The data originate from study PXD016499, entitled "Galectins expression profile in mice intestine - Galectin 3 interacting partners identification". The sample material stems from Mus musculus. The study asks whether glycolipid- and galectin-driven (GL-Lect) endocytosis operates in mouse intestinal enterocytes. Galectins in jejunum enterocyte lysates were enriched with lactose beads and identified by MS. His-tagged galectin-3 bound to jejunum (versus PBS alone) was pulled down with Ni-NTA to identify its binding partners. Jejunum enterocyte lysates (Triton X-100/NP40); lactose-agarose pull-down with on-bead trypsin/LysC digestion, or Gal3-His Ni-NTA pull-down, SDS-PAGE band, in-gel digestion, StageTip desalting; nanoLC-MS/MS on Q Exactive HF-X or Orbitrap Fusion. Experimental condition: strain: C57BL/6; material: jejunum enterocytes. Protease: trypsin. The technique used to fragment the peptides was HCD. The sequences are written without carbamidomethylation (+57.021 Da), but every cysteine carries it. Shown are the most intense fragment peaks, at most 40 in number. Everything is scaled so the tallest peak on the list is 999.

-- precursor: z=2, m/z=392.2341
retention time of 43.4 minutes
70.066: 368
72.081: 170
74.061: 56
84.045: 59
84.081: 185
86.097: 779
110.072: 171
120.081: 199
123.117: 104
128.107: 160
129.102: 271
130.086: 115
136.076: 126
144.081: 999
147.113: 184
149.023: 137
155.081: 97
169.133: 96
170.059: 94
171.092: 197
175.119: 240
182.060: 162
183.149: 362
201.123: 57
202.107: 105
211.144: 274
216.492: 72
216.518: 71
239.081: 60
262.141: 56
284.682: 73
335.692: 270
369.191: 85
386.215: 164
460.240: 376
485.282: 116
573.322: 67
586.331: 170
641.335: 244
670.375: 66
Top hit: LPLPTDK (very strong)
Share of listed intensity explained: 45%
Taxon: Mus musculus
Measured neutral mass: 782.454 Da
Order not shown by the fragments: P4-T5
Matched peaks: 70.066 immonium P, 74.061 immonium T, 84.081 immonium K-NH3, 86.097 immonium L/I, 129.102 y(1)-H2O, 130.086 y(1)-NH3, 147.113 y(1), 183.149 a(2), 211.144 b(2), 262.141 y(2), 335.692 y(6)++, 460.240 y(4), 573.322 y(5), 670.375 y(6)